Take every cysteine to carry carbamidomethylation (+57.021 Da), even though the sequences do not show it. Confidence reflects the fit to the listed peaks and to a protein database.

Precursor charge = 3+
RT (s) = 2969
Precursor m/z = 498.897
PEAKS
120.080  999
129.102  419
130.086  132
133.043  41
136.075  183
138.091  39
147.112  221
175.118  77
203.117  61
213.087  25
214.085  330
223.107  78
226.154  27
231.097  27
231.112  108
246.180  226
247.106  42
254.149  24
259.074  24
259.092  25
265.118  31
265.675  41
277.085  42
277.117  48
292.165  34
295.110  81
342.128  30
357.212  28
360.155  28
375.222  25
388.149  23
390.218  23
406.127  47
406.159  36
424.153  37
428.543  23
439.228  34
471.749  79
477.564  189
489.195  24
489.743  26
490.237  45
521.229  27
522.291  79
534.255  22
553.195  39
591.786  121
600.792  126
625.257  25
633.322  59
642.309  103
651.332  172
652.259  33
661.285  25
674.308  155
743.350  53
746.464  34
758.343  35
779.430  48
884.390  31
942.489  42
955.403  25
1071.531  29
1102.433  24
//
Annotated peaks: 147.11 (y1 +K) | 246.18 (y2 +V) | 375.22 (y3 +E) | 522.29 (y4 +F) | 651.33 (y5 +E) | 779.43 (y6 +K) | 390.22 (y6^2) | 942.49 (y7 +Y) | 471.75 (y7^2) | 1071.53 (y8 +E) | 600.79 (y9^2 +E) | 674.31 (y10^2 +M(ox)) | 295.11 (b2 +FM(ox)) | 424.15 (b3 +E) | 553.20 (b4 +E) | 625.26 (b9^2) | 129.10 (y1-H2O) | 130.09 (y1-NH3) | 357.21 (y3-H2O) | 633.32 (y5-H2O) | 591.79 (y9-H2O^2) | 642.31 (y10-CH4SO^2) | 231.11 (b2-CH4SO) | 360.16 (b3-CH4SO) | 489.20 (b4-CH4SO) | 652.26 (b5-CH4SO) | 477.56 (precursor-CH4SO^3) | 231.10 (int EE-CO) | 259.07 (int M(ox)E-H2O) | 259.09 (int EE) | 277.09 (int M(ox)E) | 277.12 (int EF) | 292.17 (int YK) | 388.15 (int EFE-H2O) | 406.13 (int M(ox)EE) | 406.16 (int EFE) | 534.26 (int KEFE) | 120.08 (F immonium) | 136.08 (Y immonium)
ID: FM(ox)EEYKEFEVK - 99%
PTMs: oxidation on M2; Monoisotopic mass: 1493.6748 Da; Intensity explained: 77%; Organism: Nitrososphaera viennensis; Order not shown by the fragments: none

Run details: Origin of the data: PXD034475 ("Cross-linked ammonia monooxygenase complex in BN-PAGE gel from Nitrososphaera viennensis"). Taxonomy: Nitrososphaera viennensis EN76. Digestion protease: trypsin. MS2 spectra: HCD, acquired on Q Exactive HF.